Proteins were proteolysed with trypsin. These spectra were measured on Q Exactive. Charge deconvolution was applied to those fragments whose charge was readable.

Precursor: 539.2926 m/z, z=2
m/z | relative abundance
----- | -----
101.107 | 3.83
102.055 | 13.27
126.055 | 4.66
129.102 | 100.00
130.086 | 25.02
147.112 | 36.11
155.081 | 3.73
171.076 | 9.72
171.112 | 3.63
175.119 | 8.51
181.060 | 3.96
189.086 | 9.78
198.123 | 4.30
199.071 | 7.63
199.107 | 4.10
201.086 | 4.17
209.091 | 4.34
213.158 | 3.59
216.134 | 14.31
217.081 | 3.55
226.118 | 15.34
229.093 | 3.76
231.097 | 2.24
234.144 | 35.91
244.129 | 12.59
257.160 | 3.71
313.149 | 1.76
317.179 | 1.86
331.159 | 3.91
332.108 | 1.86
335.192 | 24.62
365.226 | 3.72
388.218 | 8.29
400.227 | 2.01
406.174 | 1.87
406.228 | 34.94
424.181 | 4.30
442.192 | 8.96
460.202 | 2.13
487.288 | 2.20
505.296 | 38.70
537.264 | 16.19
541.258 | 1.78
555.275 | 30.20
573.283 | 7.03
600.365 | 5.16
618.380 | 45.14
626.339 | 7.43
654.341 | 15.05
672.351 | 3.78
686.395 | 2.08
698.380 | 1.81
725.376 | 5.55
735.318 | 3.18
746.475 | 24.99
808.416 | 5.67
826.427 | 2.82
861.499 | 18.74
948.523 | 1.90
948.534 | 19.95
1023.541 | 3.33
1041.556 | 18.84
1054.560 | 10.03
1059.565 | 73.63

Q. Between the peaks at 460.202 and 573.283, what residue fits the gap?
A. Spacing 113.081 -> leucine or isoleucine (L/I), residue mass 113.084.

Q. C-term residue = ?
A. The residue is lysine (K).

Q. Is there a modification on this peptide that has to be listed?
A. No modifications to list.

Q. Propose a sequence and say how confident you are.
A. ESDKLVATSK
ID confidence: near certain, 99%

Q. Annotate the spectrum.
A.
101.11 → Imm-K
102.06 → a1
129.10 → y1-18
130.09 → y1-17
147.11 → y1
171.11 → internal VA
189.09 → a2
199.07 → b2-18
213.16 → internal LV
216.13 → y2-18
217.08 → b2
234.14 → y2
244.13 → internal DK
313.15 → internal SDK-18
317.18 → y3-18
331.16 → internal SDK
332.11 → b3
335.19 → y3
365.23 → y7-17^2
388.22 → y4-18
406.23 → y4
442.19 → b4-18
460.20 → b4
487.29 → y5-18
505.30 → y5
555.28 → b5-18
573.28 → b5
600.37 → y6-18
618.38 → y6
654.34 → b6-18
672.35 → b6
725.38 → b7-18
746.48 → y7
826.43 → b8-18
861.50 → y8
948.53 → y9

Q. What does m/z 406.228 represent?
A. Ion: y4. m/z: 406.228. Corresponds to the last 4 residues (ATSK), charge 1+.